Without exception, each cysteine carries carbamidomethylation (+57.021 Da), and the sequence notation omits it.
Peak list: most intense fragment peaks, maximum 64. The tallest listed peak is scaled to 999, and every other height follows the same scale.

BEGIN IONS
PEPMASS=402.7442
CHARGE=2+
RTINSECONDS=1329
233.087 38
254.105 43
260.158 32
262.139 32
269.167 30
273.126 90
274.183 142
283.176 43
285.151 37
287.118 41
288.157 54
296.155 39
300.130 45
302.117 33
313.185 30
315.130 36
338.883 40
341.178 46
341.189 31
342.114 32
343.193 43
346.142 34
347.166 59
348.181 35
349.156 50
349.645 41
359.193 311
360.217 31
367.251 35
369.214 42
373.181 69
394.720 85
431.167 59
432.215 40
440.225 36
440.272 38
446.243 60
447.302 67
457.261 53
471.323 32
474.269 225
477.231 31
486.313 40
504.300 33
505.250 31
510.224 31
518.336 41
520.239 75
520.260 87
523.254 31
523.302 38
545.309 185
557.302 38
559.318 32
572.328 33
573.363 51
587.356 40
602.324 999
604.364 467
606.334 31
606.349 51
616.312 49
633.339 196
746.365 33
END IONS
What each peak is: 604.364 -> y6; 288.157 -> b3 +SIS; 359.193 -> b4 +A; 559.318 -> b6 +SL; 341.178 -> b4-H2O; 260.158 -> a3
Proposed sequence: SISASLVK, 90%
Chemical formula: C35H65N9O12
Precursor error: -1.8 ppm
Explained intensity: 19%
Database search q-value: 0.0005
Protein: Elongation factor Ts (tsf, Q57CX8)
Taxon: Brucella abortus

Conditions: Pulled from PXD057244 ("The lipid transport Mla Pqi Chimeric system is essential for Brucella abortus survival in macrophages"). The sample derives from Brucella abortus. Sample conditions: material: cell lysate; extract: Strep-tag affinity pull-down of MpcA (MagStrep XT beads). The proteins had been digested by trypsin. Mass spectrometer used: timsTOF Pro.